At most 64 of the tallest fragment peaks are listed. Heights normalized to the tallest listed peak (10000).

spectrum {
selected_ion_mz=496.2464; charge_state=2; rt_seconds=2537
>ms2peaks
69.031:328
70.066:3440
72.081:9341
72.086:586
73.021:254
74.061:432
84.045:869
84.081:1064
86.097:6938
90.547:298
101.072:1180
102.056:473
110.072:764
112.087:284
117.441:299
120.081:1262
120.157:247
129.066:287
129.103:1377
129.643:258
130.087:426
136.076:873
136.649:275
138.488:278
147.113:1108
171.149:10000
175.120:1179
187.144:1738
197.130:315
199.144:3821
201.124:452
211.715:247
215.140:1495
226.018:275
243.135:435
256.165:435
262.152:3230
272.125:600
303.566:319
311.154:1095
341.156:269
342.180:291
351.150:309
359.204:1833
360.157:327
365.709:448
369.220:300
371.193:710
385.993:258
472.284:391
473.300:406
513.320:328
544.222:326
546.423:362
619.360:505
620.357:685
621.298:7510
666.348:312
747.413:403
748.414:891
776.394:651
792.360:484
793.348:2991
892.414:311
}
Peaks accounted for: 175.12 (y1 +R), 262.15 (y2 +S), 621.30 (y5 +PFD), 311.15 (y5^2), 793.35 (y7 +GN[+0.9840]), 892.41 (y8 +V), 199.14 (b2 +VV), 256.17 (b3 +G), 371.19 (b4 +N[+0.9840]), 360.16 (y3-17), 171.15 (a2), 272.13 (int VGN[+0.9840]), 70.07 (immonium P), 72.08 (immonium V), 112.09 (immonium R-17), 120.08 (immonium F)
Proposed peptide: VVGN[+0.9840]PFDSR (confident, 98%)
Precursor mass error: +1.2 ppm | Explained intensity: 58% | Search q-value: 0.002 | Protein: Aldehyde dehydrogenase, mitochondrial (ALDH2, P20000) | Position in protein: 350-358 | Species: Bos taurus

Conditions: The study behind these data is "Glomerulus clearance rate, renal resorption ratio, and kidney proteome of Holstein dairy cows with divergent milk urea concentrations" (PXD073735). The sample derives from Bos taurus. The sample: strain: German Holstein; material: kidney cortex and medulla; medium: total mixed ration, 15% crude protein. The protein sample was treated with trypsin for digestion. The instrument in this experiment was Q Exactive HF.